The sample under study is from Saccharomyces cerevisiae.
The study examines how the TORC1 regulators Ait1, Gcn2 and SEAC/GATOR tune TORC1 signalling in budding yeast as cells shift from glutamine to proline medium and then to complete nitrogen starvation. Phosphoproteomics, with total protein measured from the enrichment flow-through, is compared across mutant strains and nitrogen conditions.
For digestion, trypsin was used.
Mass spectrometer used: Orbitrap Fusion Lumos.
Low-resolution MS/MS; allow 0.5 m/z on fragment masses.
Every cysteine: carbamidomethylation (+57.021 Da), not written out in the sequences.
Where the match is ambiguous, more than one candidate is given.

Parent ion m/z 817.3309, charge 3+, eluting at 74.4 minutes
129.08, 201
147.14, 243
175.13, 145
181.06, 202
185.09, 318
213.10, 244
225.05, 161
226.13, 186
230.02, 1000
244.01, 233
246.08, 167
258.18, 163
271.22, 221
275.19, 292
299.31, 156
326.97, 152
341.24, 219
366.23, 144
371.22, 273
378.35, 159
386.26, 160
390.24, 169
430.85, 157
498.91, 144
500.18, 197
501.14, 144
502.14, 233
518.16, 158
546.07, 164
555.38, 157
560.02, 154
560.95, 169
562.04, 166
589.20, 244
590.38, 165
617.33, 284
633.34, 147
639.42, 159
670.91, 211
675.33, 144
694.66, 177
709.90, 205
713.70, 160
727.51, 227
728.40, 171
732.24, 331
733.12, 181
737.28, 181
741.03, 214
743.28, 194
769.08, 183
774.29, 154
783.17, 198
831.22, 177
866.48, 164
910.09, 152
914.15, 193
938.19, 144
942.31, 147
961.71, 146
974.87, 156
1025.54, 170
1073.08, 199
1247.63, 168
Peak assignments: 129.08 y1-H2O, 147.14 y1, 230.02 b2, 258.18 y2-NH3, 275.19 y2, 390.24 y3, 500.18 b5, 518.16 y4, 617.33 y5, 732.24 y6, 733.12 y6 M+1, 741.03 y12^2+ or y19^3+, 831.22 y13^2+, 942.31 a9
Rank 1: DNVGNSSDT[Phospho]EDM[Oxidation]DEIDVQDKK
Assignment confidence: uncertain, 50%
Other possibilities: DNVGNS[Phospho]SDTEDM[Oxidation]DEIDVQDKK [outside chance, 25%]; DNVGNSS[Phospho]DTEDM[Oxidation]DEIDVQDKK [outside chance, 25%]
Measured neutral mass: 2448.971 Da